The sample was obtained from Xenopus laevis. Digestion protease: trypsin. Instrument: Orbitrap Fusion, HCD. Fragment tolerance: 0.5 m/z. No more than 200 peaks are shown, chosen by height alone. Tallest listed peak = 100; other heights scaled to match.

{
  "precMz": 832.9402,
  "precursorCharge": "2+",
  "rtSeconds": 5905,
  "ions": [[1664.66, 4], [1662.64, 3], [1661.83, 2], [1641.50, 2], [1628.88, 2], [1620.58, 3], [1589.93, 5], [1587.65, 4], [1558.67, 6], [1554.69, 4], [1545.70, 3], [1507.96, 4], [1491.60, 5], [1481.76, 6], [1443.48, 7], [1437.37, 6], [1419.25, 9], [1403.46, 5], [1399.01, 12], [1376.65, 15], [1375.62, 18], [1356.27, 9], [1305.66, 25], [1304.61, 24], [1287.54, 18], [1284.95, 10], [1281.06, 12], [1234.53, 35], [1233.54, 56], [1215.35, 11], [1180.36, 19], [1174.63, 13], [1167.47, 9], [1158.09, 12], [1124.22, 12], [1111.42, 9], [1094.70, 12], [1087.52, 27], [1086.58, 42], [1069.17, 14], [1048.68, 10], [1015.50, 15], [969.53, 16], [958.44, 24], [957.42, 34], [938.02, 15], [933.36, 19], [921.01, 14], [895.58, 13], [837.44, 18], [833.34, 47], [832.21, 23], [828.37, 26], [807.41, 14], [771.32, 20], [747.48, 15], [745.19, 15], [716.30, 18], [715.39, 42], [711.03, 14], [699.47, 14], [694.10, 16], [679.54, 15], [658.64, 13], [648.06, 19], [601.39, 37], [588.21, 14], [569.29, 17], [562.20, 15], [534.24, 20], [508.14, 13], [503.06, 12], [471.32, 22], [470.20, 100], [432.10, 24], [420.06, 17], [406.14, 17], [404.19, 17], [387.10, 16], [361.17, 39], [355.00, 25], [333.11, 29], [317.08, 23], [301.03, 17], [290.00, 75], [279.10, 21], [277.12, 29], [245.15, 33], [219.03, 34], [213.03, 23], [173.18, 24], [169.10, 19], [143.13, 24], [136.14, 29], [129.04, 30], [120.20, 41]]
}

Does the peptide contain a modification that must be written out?
Negative.

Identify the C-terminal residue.
Residue: lysine (K).

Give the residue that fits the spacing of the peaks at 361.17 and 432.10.
A residue mass of 71.04, that of alanine (A), matches the observed gap of 70.93.

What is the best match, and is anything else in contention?
1. AAFAAFEEINMPLLK (high, 99%)

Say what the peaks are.
Imm-F at 120.20, y1-H2O at 129.04, b2 at 143.13, b3 at 290.00, a4 at 333.11, b4 at 361.17, a5 at 404.19, b5 at 432.10, y4 at 470.20, y4+i at 471.32, y5 at 601.39, y6 at 715.39, y6+i at 716.30, y7 at 828.37, b8 at 837.44, y8 at 957.42, y8+i at 958.44, y9 at 1086.58, y9+i at 1087.52, y10 at 1233.54, y10+i at 1234.53, y11-NH3 at 1287.54, y11 at 1304.61, y12 at 1375.62, y12+i at 1376.65

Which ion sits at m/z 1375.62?
That peak, m/z 1375.62, is y12: the last 12 residues (AAFEEINMPLLK), charge 1+.

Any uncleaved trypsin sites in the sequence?
Missed sites: 0.

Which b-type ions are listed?
b2, b3, b4, b5 and b8.

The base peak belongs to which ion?
The ion at m/z 470.20 is y4, corresponding to the last 4 residues (PLLK), charge 1+.